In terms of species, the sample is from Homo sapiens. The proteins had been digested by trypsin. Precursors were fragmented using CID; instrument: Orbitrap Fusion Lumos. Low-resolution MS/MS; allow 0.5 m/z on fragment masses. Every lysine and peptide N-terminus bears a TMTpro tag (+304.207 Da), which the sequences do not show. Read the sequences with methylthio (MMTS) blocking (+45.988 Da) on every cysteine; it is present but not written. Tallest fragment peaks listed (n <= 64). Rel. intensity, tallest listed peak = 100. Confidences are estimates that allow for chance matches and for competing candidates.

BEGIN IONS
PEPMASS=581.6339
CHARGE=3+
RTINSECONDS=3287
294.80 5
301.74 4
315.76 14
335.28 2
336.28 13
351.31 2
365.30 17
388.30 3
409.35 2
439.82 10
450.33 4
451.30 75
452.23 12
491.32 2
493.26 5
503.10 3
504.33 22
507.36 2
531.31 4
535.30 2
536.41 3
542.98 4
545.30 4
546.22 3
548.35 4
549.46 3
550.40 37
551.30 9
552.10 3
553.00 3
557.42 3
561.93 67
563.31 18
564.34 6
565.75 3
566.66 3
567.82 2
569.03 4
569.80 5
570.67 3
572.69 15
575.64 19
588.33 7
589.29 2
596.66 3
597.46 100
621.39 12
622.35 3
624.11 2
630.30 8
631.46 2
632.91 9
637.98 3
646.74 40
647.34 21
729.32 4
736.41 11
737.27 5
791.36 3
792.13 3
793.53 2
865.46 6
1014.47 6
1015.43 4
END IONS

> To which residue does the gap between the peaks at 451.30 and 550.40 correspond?
Subtraction gives 99.10, which matches the residue mass of valine (V) (99.07).

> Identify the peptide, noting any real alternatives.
{"GMHVCEDAVK": "99%"}

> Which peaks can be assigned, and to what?
597.46 [b8^2+] | 451.30 [y1] | 561.93 [b7^2+] | 646.74 [b9^2+] | 550.40 [y2] | 504.33 [b6^2+] | 575.64 [precursor-H2O^3+] | 365.30 [b4^2+] | 315.76 [b3^2+] | 621.39 [y3] | 452.23 [y1 13C] | 736.41 [y4] | 439.82 [b5^2+] | 551.30 [y2 13C] | 630.30 [b3] | 1014.47 [y6] | 865.46 [y5] | 493.26 [b2] | 737.27 [y4 13C] | 1015.43 [y6 13C] | 729.32 [b4] | 557.42 [y7^2+] | 622.35 [y3 13C] | 631.46 [b3 13C]

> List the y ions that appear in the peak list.
y1, y2, y3, y4, y5, y6 and y7.

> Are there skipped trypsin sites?
None.

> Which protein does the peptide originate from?
Numb-like protein (NUMBL, Q9Y6R0), residues 95 to 104.